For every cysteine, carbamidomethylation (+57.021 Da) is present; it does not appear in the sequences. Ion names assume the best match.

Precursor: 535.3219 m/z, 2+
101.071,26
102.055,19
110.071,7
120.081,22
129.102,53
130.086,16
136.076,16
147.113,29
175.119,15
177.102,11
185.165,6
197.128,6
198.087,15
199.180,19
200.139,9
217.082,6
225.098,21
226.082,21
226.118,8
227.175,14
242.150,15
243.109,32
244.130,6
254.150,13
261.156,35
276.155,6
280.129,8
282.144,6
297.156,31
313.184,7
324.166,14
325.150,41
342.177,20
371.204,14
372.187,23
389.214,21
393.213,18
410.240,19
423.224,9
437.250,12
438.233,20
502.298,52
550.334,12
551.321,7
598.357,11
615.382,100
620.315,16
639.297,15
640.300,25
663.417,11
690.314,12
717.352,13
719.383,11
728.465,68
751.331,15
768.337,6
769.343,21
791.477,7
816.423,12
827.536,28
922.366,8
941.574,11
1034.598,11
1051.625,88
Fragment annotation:
y_1 +K	147.113
y_2 +N	261.156
y_3 +Q	389.214
y_4 +L	502.298
y_5 +L	615.382
y_6 +I	728.465
y_7 +V	827.536
y_8 +N	941.574
b_2 +QN	243.109
b_3 +V	342.177
y_1-H2O	129.102
y_1-NH3	130.086
y_2-NH3	244.130
y_3-H2O	371.204
y_3-NH3	372.187
y_5-NH3	598.357
b_2-H2O	225.098
b_2-NH3	226.082
b_3-H2O	324.166
b_3-NH3	325.150
b_4-H2O	437.250
b_4-NH3	438.233
b_5-H2O	550.334
b_5-NH3	551.321
b_6-H2O	663.417
b_7-H2O	791.477
a_1	101.071
internal-IL-CO	199.180
internal-IL	227.175
internal-LQ	242.150
Possible identities:
1) QNVILLQNK (very strong, 99%)
Modifications: none; Calculated monoisotopic mass: 1068.6291 Da; Share of listed intensity explained: 60%; Cleavages seen: 8 of 8; Precursor neutral mass: 1068.629 Da; Stretches of unproven order: none

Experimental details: Taxonomy: Nicotiana benthamiana. Sample details: material: leaf nuclear fractions and isolated Cajal bodies; extract: fluorescence-activated sorted nuclei and particles, crosslink reversed; method: label-free, Orbitrap Exploris 480, top20 HCD; pooled peak list. Proteins were proteolysed with trypsin. Fragments with a clear isotope pattern were recalculated as singly charged ions.